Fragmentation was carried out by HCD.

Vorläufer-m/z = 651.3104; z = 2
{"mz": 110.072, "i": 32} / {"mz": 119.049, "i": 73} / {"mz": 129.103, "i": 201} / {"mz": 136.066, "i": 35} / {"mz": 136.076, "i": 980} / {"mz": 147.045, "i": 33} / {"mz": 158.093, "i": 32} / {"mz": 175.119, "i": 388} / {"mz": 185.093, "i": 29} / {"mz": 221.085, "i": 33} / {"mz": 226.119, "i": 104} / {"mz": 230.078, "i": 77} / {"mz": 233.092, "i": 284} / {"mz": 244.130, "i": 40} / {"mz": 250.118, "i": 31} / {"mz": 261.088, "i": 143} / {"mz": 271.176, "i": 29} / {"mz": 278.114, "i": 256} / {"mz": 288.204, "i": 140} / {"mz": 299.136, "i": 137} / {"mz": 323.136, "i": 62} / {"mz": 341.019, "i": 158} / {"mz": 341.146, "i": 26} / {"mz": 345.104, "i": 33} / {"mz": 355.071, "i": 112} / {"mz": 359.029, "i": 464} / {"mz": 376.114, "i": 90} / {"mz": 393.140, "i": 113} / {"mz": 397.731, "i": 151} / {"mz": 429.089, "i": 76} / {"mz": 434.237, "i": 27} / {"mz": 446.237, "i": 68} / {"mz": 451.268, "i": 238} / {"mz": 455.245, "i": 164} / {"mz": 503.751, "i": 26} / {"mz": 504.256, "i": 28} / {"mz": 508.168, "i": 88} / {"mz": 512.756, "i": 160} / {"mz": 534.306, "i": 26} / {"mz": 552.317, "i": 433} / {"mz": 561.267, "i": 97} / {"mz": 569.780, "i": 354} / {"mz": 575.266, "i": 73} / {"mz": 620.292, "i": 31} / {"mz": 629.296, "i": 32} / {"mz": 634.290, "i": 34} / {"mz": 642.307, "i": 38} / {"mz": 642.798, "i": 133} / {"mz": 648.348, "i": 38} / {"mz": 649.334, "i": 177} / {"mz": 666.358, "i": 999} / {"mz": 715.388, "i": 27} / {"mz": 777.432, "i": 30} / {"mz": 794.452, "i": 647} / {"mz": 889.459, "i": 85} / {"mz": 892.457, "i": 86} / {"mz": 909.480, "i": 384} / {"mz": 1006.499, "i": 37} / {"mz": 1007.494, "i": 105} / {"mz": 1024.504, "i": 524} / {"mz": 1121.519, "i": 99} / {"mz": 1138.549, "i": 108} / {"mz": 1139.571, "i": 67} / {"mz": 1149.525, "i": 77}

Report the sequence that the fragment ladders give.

A precursor at m/z 651.3104 with charge 2+ means a neutral mass of 1300.606 Da.

The y series is read from the C-terminus and starts from water plus a proton (19.018):
y1 175.119: +156.101 = R
y2 288.204: +113.085 = L/I
y3 451.268: +163.064 = Y
y4 552.317: +101.049 = T
y5 666.358: +114.041 = N
y6 794.452: +128.094 = K
y7 909.480: +115.028 = D
y8 1024.504: +115.024 = D
y9 1138.549: +114.045 = N
MH+ exceeds the last y ion by 163.06, corresponding to Y

From the N-terminus, the b series, with one proton (1.007) as its origin:
b2 278.114: +277.107 = a gap, perhaps N + Y
b3 393.140: +115.026 = D
b4 508.168: +115.028 = D

The spectrum matches YNDDKNTYIR, whose calculated mass is 1300.605 Da. Note that the steps do not separate L from I.

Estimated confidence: confident, 99%
Fragment matches: immonium Y at 136.08 | y1-NH3 at 158.09 | y1 at 175.12 | internal ND at 230.08 | internal DK at 244.13 | a2 at 250.12 | b2-NH3 at 261.09 | y2-NH3 at 271.18 | b2 at 278.11 | y2 at 288.20 | internal NDD at 345.10 | b3-NH3 at 376.11 | b3 at 393.14 | y6^2 at 397.73 | y3-NH3 at 434.24 | y7-H2O^2 at 446.24 | y3 at 451.27 | y7^2 at 455.25 | y8-H2O^2 at 503.75 | y8-H2O^2 M+1 at 504.26 | b4 at 508.17 | y8^2 at 512.76 | y4-H2O at 534.31 | y4 at 552.32 | y9-NH3^2 at 561.27 | y9^2 at 569.78 | precursor-H2O^2 at 642.31 | precursor-NH3^2 at 642.80 | y5-H2O at 648.35 | y5-NH3 at 649.33 | y5 at 666.36 | y6-NH3 at 777.43 | y6 at 794.45 | y7-NH3 at 892.46 | y7 at 909.48 | y8-H2O at 1006.50 | y8 at 1024.50 | y9-NH3 at 1121.52 | y9 at 1138.55